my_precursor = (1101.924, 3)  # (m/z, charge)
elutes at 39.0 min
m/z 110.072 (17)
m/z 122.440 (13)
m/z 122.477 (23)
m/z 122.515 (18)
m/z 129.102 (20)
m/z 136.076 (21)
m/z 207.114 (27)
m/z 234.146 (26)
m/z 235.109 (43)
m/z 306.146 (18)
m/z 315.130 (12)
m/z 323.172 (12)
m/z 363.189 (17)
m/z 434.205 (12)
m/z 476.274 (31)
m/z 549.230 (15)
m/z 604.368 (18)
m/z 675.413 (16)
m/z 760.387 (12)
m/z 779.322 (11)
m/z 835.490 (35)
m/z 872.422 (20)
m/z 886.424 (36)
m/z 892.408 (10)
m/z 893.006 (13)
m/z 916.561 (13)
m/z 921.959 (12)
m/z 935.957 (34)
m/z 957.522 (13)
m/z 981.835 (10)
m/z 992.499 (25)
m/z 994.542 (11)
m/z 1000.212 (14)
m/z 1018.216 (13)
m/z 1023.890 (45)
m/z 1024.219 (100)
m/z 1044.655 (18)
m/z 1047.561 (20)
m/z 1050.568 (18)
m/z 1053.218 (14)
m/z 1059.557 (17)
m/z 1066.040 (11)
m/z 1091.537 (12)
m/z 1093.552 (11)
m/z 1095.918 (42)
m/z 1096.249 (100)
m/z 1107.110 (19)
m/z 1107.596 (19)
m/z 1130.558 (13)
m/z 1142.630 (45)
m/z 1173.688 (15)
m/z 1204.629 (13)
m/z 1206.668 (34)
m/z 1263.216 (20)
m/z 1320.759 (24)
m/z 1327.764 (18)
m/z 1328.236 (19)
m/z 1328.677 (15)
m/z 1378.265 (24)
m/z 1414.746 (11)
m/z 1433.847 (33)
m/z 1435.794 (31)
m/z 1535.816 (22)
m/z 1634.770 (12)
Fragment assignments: y(2) +SK 234.146; y(3) +E 363.189; y(4) +L 476.274; y(5) +K 604.368; y(6) +A 675.413; y(8) +QL 916.561; y(9) +K 1044.655; y(10) +E 1173.688; y(11) +F 1320.759; y(12) +L 1433.847; y(14)++ +HV 835.490; y(15)++ +D 893.006; y(16)++ +E 957.522; y(17)++ +W 1050.568; y(18)++ +L 1107.110; y(19)++ +A 1142.630; y(20)++ +K 1206.668; y(21)++ +L 1263.216; y(23)++ +TE 1378.265; y(24)++ +D 1435.794; y(25)+++ +Q 1000.212; y(26)+++ +A 1023.890; y(27)+++ +A 1047.561; b(2) +YA 235.109; b(3) +A 306.146; b(4) +Q 434.205; b(5) +D 549.230; b(7) +TE 779.322; b(8) +L 892.408; b(10) +KA 1091.537; b(11) +L 1204.629; b(13)++ +WE 760.387; b(14) +D 1634.770; b(15)++ +H 886.424; b(16)++ +V 935.957; b(17)++ +L 992.499; b(18)++ +F 1066.040; b(19)++ +E 1130.558; b(24)++ 1414.746; b(26)++ +LE 1535.816; y(1)-H2O 129.102; a(2) 207.114; p-H2O+++ 1095.918; p-NH3+++ 1096.249; internal-AQD 315.130; H immonium 110.072; Y immonium 136.076; y(26)+++ M+1 1024.219
Possible identities:
1. YAAQDTELKALWEDHVLFEKQLAKLESK	0.99
Calculated monoisotopic mass: 3302.7187 Da; Backbone bonds with an ion: 24 of 27; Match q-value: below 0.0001; Source protein: DUF465 domain-containing protein (DVU_1375, Q72CA8); Position in protein: 12-39; Organism: Nitratidesulfovibrio vulgaris

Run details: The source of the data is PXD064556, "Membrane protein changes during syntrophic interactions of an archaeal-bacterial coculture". The study's record names Nitratidesulfovibrio vulgaris str. Hildenborough and Methanococcus maripaludis S2. Conditions of this sample: material: whole cells; medium: CCMA medium, anaerobic, 37 °C; time: stationary phase. The digestion used trypsin. Spectra from Orbitrap Exploris 480, fragmentation method HCD.